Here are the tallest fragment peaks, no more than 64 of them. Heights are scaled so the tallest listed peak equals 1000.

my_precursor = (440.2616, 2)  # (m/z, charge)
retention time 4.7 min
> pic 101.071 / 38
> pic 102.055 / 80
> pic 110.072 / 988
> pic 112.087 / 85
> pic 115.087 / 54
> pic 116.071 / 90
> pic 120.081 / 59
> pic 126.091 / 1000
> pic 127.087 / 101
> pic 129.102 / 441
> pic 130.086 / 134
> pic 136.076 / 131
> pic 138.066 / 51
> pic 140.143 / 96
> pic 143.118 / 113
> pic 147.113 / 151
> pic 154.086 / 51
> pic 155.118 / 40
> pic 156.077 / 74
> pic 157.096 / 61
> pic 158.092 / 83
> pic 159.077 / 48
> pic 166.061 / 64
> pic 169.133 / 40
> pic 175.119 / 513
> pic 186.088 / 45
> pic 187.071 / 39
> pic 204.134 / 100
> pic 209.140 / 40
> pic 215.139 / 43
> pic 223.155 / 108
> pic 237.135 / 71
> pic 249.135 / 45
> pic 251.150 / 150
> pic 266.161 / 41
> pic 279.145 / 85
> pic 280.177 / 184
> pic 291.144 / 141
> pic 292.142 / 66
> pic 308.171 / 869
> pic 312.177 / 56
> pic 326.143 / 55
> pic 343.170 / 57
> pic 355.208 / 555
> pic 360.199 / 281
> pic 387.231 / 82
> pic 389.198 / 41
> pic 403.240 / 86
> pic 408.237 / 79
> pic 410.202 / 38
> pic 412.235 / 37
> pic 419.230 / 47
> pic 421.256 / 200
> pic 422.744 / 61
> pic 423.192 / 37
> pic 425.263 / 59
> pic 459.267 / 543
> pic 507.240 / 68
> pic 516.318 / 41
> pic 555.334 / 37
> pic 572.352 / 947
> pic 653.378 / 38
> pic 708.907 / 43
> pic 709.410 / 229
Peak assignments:
175.12  y1 +R
360.20  y3 +GQ
459.27  y4 +V
572.35  y5 +L
709.41  y6 +H
355.21  y6++
308.17  b2 +K(+42.01)H
421.26  b3 +L
158.09  y1-NH3
343.17  y3-NH3
291.14  b2-NH3
403.24  b3-H2O
143.12  a1
280.18  a2
129.10  int(VG-CO)
157.10  int(VG)
186.09  int(GQ)
223.16  int(HL-CO)
251.15  int(HL)
101.07  imm(Q)
110.07  imm(H)
112.09  imm(R-NH3)
126.09  imm(K(ac)-NH3)
Assignment: K(+42.01)HLVGQR
Conf.: confident, 99%
Next best: nothing close
Mods: acetylation on K1 | Formula: C38H66N14O10 | Matched intensity: 75% | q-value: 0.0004

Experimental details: Sample source (organism): Streptomyces coelicolor. Digestion of the proteins employed trypsin. Instrument: Q Exactive HF-X; fragmentation: HCD.